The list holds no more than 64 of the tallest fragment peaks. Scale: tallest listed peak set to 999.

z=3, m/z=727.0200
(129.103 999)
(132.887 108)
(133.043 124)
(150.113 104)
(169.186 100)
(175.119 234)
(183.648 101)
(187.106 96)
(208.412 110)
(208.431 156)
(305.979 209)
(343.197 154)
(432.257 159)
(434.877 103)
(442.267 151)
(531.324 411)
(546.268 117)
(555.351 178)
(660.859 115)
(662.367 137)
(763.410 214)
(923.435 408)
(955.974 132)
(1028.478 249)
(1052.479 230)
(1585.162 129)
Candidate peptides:
  KDVVIQDDDVEC[Carbamidomethyl]TMVEKR - almost certain, 99%
Chemical formula: C89H151N25O34S2; Explained intensity: 51%; Bonds covered: 11 of 17; Observed mass: 2178.038 Da; Order not shown by the fragments: K1-V3, Q6-D9, E16-K17
Interpreted peaks:
y1	175.119
y3	432.257
y4	531.324
y5	662.367
y6	763.410
y7	923.435
y8	1052.479
b3	343.197
b4	442.267
b5	555.351
b9	1028.478
immonium C(cam)	133.043

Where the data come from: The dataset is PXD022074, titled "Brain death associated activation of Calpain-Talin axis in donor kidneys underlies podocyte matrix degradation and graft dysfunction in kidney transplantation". Sample source (organism): Homo sapiens. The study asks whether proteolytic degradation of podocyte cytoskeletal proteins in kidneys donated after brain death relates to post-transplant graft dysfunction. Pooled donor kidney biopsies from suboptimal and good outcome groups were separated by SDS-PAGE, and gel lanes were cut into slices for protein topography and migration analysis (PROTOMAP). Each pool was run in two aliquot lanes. Recorded for this sample: run type: fraction series; material: kidney cortex biopsy, pooled; fraction: gel slice 10. The proteins underwent trypsin digestion. MS/MS acquired on Q Exactive HF.